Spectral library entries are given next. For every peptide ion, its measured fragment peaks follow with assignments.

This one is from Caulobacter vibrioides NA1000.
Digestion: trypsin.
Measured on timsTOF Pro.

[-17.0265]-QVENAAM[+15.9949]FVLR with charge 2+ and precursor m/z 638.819
534.341 / 9999 <y4>
823.451 / 9740 <y7>
681.373 / 8051 <y5>
752.409 / 7968 <y6>
525.233 / 7821 <b5>
454.191 / 4411 <b4>
617.376 / 2959 <y5-CH4SO>
596.268 / 2573 <b6>
688.417 / 1825 <y6-CH4SO>
387.269 / 1621 <y3>
366.156 / 1610
726.275 / 1599 <b7-NH3>
833.432 / 1485
759.446 / 1202 <y7-CH4SO>
937.488 / 1111 <y8>
298.099 / 1077
580.242 / 1077
534.233 / 1066
551.239 / 1043
743.306 / 998 <b7>
353.131 / 828
1067.541 / 816
396.172 / 805
922.462 / 793
515.755 / 782
597.813 / 782
494.271 / 760
271.172 / 714 <y2-NH3>
690.391 / 703
419.283 / 691
617.823 / 691
341.262 / 669
437.173 / 635 <b4-NH3>
516.173 / 635
544.323 / 635
688.665 / 635
391.161 / 623
533.201 / 623
579.229 / 612
689.384 / 612
Reliability: 0.99

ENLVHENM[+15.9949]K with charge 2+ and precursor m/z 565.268
1129.524 / 9999 <precursor>
1111.514 / 7670
567.272 / 4201
535.268 / 3405
1048.521 / 2402
1047.501 / 2131
674.288 / 2069 <y5>
533.763 / 2041
773.361 / 1770 <y6>
885.384 / 1770
357.175 / 1698 <b3>
500.752 / 1535 <y8++>
524.266 / 1363
520.262 / 1318
558.271 / 1265
244.091 / 1256 <b2>
444.224 / 1174
456.247 / 1093 <b4>
610.298 / 1075
521.485 / 885
294.141 / 804
837.383 / 749
710.351 / 741
400.201 / 732
408.189 / 732 <y3>
593.297 / 723 <b5>
697.296 / 704
526.266 / 668
537.234 / 632 <y4>
340.175 / 623
592.287 / 623
947.456 / 623
709.363 / 614 <y6-CH4SO>
415.176 / 605
445.800 / 578
407.727 / 542
487.752 / 533
704.319 / 533
711.389 / 533
456.211 / 524
Reliability: 0.99

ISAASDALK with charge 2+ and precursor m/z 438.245
762.401 / 9999 <y8>
428.260 / 7402
675.369 / 6889 <y7>
503.295 / 4213
604.323 / 2367 <y6>
616.381 / 1847
385.814 / 1737
402.246 / 1637
423.177 / 1560
565.320 / 1482
529.258 / 1460
533.290 / 1294 <y5>
263.068 / 1239
764.425 / 1217
367.802 / 1150
433.174 / 1139
485.199 / 1084
375.234 / 1040
731.414 / 1040
411.232 / 1029
650.322 / 1017
407.723 / 973
533.300 / 874
452.183 / 840
344.197 / 807
369.149 / 785
607.279 / 785
428.735 / 774
429.276 / 774
329.159 / 763
273.137 / 752
303.209 / 752
331.204 / 730
268.161 / 697
373.133 / 697
677.326 / 697
256.092 / 686
431.717 / 686
391.160 / 675
459.267 / 675
Reliability: 0.99

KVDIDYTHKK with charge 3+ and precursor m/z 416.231
791.398 / 9999 <y6>
676.381 / 4855 <y5>
571.302 / 3996 <b5>
412.265 / 3872 <y3>
1102.568 / 3764
773.395 / 3171 <y6-H2O>
513.309 / 3064 <y4>
556.257 / 2903
873.406 / 2724
510.763 / 2671
645.302 / 2597
443.211 / 2258 <int. VDID>
395.668 / 2114
1019.503 / 2114
359.143 / 2097
412.286 / 2060
548.283 / 2060
561.261 / 2025
514.318 / 2007
266.156 / 1882
479.214 / 1882
359.153 / 1827
385.156 / 1774
343.197 / 1738 <b3>
496.304 / 1684
248.149 / 1649 <y4-H2O++>
381.637 / 1577
342.700 / 1542
577.267 / 1523
1019.529 / 1523 <y8>
565.294 / 1505
310.178 / 1451
355.611 / 1451
567.314 / 1451
435.242 / 1379
531.278 / 1379
348.723 / 1362
453.257 / 1362
554.285 / 1344 <b5-NH3>
904.475 / 1326 <y7>
Reliability: 0.99